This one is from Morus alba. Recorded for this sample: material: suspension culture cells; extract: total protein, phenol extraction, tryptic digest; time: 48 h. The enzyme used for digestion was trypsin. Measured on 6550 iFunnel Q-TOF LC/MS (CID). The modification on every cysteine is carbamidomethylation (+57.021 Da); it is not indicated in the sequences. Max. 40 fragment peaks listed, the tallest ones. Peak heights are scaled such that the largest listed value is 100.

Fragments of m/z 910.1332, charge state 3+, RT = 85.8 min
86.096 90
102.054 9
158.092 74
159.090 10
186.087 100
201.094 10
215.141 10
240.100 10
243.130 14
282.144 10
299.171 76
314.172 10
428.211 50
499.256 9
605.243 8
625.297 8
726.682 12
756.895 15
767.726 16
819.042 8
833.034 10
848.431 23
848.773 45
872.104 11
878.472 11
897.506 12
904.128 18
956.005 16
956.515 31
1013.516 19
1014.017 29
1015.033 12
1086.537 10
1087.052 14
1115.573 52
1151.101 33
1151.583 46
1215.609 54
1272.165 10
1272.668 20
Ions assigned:
* 756.895 = y13++
* 956.005 = y17++
* 1013.516 = y18++
* 1087.052 = y19++
* 1115.573 = y20++
* 1151.101 = y21++
* 1215.609 = y22++
* 1272.165 = y23++
* 848.431 = y23+++
* 186.087 = b2
* 299.171 = b3
* 428.211 = b4
* 499.256 = b5
* 282.144 = b3-NH3
* 158.092 = a2
* 904.128 = prec-H2O+++
* 314.172 = int. AIE
* 86.096 = immonium L/I
* 102.054 = immonium E
* 848.773 = y23+++ M+1
* 956.515 = y17++ M+1
* 1014.017 = y18++ M+1
* 1272.668 = y23++ M+1
Top hit: NAIEAGFDGVEIHAAHGYLIDQFLK, probability 90%
Mods: none | Elemental formula: C125H186N32O37 | Theoretical neutral mass: 2727.3657 Da | Error: +4.4 ppm | Intensity explained: 79% | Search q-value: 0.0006 | Protein: 12-oxophytodienoate reductase 1 (L484_014300, W9RK25) | Observed mass: 2727.378 Da | Order taken from the database: N1-A2, G9-I12, H13-K25